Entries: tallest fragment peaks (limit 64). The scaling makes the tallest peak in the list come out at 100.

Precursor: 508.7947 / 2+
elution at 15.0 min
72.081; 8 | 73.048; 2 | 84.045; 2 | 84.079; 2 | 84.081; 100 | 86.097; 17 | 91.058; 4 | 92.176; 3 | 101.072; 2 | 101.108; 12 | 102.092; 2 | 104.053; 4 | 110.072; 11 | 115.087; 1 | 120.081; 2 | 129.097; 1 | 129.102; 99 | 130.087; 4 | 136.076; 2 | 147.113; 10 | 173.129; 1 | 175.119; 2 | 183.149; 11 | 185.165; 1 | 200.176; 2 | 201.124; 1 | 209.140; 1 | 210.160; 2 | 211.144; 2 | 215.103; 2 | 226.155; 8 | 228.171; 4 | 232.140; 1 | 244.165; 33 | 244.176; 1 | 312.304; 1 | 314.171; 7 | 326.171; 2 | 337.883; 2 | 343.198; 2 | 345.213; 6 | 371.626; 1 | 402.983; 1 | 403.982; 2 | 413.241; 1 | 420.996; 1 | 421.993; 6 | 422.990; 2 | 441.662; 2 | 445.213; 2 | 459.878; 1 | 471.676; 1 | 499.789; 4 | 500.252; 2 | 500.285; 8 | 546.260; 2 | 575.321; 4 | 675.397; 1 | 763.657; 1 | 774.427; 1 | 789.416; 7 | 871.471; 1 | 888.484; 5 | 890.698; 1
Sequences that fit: {"KVDVVMTPK": "secure"}
Error: +1.2 ppm
Cleavages seen: 7 of 8
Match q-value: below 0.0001
Protein match: Inosine-5'-monophosphate dehydrogenase (guaB, B6EGZ5)
Location: 148-156
Observed mass: 1015.575 Da
Fragment ions: {"V immonium": 72.08, "K-NH3 immonium": 84.08, "a1": 101.11, "M immonium": 104.05, "y1-H2O": 129.10, "y1-NH3": 130.09, "y1": 147.11, "a2": 200.18, "b2-H2O": 210.16, "b2-NH3": 211.14, "y2-H2O": 226.16, "b2": 228.17, "y2": 244.17, "internal VDV": 314.17, "b3-NH3": 326.17, "b3": 343.20, "y3": 345.21, "internal VDVV": 413.24, "internal DVVM": 445.21, "p-H2O^2": 499.79, "p-NH3^2": 500.29, "y5": 575.32, "y7": 789.42, "y8": 888.48}

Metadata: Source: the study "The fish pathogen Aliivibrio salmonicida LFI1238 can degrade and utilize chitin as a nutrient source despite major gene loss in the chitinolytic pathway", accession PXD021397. The sample originates from Aliivibrio salmonicida LFI1238. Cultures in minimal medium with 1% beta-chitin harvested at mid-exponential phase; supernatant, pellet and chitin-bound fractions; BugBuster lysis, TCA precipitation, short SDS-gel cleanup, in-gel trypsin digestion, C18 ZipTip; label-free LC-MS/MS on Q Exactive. Sample conditions: strain: LFI1238; medium: minimal medium with 1% beta-chitin as sole carbon source; time: mid-exponential phase. Enzyme used for proteolysis: trypsin. Fragment spectra were generated by HCD and measured on Q Exactive.